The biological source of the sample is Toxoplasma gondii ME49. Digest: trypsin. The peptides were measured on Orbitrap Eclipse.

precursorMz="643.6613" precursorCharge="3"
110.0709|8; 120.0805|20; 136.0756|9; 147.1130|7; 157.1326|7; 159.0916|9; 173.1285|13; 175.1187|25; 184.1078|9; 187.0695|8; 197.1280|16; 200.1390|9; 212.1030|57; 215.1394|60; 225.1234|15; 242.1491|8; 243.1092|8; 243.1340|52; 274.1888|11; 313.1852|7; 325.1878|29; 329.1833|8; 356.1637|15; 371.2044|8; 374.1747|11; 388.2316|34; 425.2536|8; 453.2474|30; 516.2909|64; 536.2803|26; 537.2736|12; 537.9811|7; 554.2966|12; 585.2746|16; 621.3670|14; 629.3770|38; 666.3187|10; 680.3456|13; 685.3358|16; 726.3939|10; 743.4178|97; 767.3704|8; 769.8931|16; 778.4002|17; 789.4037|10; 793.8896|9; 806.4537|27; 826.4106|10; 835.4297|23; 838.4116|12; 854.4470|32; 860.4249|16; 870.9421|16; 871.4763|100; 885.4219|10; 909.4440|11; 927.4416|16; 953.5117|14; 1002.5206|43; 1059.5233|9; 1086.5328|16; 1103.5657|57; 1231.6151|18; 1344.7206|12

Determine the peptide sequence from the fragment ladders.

The precursor appears at m/z 643.6613 with charge 3+; its neutral mass is 1927.962 Da.

y ladder, read from the C-terminal end, beginning with water plus a proton (19.018):
y1 175.1187: +156.1009 = R
y2 274.1888: +99.0701 = V
y3 388.2316: +114.0428 = N
y4 516.2909: +128.0593 = Q
y5 629.3770: +113.0861 = L/I
y6 743.4178: +114.0408 = N
y7 871.4763: +128.0585 = Q
y8 1002.5206: +131.0443 = M
y9 1103.5657: +101.0451 = T
y10 1231.6151: +128.0494 = Q
Interval from the last y ion to the full peptide (MH+): 697.35 = an unassigned stretch

We read the b series from the N-terminus, starting from a proton (1.007):
b2 243.1340: +242.1267 = tentatively E + L/I, or K + N, order unknown
b3 374.1747: +131.0407 = M
b5 585.2746: +211.0999 = tentatively N + P, order unknown
b7 826.4106: +241.1360 = tentatively L/I + Q, order unknown

Given the precursor mass, the b ion at 585.2746 and the y ion at 1231.6151 break bonds that are 113.09 apart: L/I

These singly charged ions give only part of the sequence: (242.1267 Da)M(211.0999 Da)LQTMQNLQNVR. Mass does not tell L from I, so L stands for either.

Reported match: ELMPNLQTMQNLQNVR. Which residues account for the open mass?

242.1267 Da is EL, whose residues add up to 242.127.
211.0999 Da is PN, whose residues add up to 211.096.
Its calculated mass is 1927.961 Da, and the precursor gives 1927.962.

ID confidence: very high
Fragment ions:
- 175.1187: y(1)
- 184.1078: PN-CO internal
- 212.1030: PN internal
- 215.1394: a(2)
- 225.1234: b(2)-H2O
- 242.1491: LQ internal
- 243.1092: QN internal
- 243.1340: b(2)
- 274.1888: y(2)
- 325.1878: PNL internal
- 356.1637: b(3)-H2O
- 371.2044: y(3)-NH3
- 374.1747: b(3)
- 388.2316: y(3)
- 453.2474: PNLQ internal
- 516.2909: y(4)
- 554.2966: PNLQT internal
- 585.2746: b(5)
- 629.3770: y(5)
- 680.3456: b(6)-H2O
- 685.3358: PNLQTM internal
- 726.3939: y(6)-NH3
- 743.4178: y(6)
- 769.8931: y(13)-NH3++
- 778.4002: y(13)++
- 826.4106: b(7)
- 854.4470: y(7)-NH3
- 871.4763: y(7)
- 909.4440: b(8)-H2O
- 1002.5206: y(8)
- 1086.5328: y(9)-NH3
- 1103.5657: y(9)
- 1231.6151: y(10)
- 1344.7206: y(11)